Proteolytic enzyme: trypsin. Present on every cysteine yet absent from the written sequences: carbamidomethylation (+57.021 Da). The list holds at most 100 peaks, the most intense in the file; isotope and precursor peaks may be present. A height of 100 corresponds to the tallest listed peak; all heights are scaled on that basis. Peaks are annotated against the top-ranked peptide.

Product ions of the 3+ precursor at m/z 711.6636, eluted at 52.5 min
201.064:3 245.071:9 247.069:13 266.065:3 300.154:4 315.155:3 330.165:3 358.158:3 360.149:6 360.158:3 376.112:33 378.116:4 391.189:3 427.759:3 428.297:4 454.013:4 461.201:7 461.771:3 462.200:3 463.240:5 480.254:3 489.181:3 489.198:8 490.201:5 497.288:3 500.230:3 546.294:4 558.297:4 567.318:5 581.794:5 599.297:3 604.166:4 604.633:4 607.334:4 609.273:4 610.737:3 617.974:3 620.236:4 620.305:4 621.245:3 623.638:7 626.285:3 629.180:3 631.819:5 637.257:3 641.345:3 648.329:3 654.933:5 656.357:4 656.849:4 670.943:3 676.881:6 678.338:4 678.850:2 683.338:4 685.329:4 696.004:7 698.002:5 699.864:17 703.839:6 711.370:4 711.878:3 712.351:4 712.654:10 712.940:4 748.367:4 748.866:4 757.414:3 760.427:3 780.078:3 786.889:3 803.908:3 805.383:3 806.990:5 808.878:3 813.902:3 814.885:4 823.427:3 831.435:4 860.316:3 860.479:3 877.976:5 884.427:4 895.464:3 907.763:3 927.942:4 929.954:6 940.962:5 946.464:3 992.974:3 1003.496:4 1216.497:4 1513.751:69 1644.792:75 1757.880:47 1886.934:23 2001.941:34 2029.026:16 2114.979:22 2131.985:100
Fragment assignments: b2 (247.069); internal ISE (330.165); internal DEL (358.158); internal LMD (360.158); b3 (376.112); y3 (391.189); a4 (461.201); a4 isotope (462.200); b4 (489.198); b4 isotope (490.201); b5 (620.236); b5 isotope (621.245); b11++ (637.257); y11++ (656.357); y12++ (699.864); y13-H2O++ (748.367); y13-NH3++ (748.866); y14-H2O++ (813.902); y7 (860.479); y17-NH3++ (992.974); y13 (1513.751); y14 (1644.792); y15 (1757.880); y16 (1886.934); y17 (2001.941)
Peptide matches:
#1 MDELMDSLNSHLDKISER (99%)
Modifications: none
Molecular formula: C87H145N25O33S2
Intensity explained: 47%
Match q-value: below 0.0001
Measured neutral mass: 2131.969 Da
Order not shown by the fragments: L8-H11, L12-I15, S16-R18